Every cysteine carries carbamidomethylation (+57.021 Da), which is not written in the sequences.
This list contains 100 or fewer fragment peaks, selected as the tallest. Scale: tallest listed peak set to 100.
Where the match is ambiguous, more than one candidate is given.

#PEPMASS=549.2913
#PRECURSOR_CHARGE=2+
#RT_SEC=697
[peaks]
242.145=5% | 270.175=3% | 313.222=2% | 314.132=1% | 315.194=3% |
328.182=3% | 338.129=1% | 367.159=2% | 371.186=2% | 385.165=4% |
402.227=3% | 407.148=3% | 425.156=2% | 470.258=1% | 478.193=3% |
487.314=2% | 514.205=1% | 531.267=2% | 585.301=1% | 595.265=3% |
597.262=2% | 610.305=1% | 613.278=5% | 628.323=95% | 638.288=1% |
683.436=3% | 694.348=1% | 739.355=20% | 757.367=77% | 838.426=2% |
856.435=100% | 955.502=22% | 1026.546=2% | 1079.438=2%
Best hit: AAVVEPESAPK - firm
Modified residues: none
Chemical formula: C48H80N12O17
Explained intensity: 88%
Bond coverage: 7 of 10
Source protein: Membrane insertase YidC/Oxa/ALB C-terminal domain-containing protein (PDIGIT_LOCUS2629, A0A9W4U493)
Species: Periconia digitata
Precursor neutral mass: 1096.568 Da
Explained peaks:
  242.145 b3
  314.132 int PES
  328.182 int VVE
  402.227 y4
  470.258 b5
  531.267 y5
  610.305 y6-H2O
  628.323 y6
  739.355 y7-H2O
  757.367 y7
  838.426 y8-H2O
  856.435 y8
  955.502 y9
  1026.546 y10

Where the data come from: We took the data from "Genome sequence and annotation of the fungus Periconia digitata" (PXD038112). The sample derives from Periconia digitata. Recorded for this sample: strain: Y3 (CNCM I-4278); material: mycelium. Peptides were generated by digestion with trypsin. The mass spectrometer was timsTOF Pro.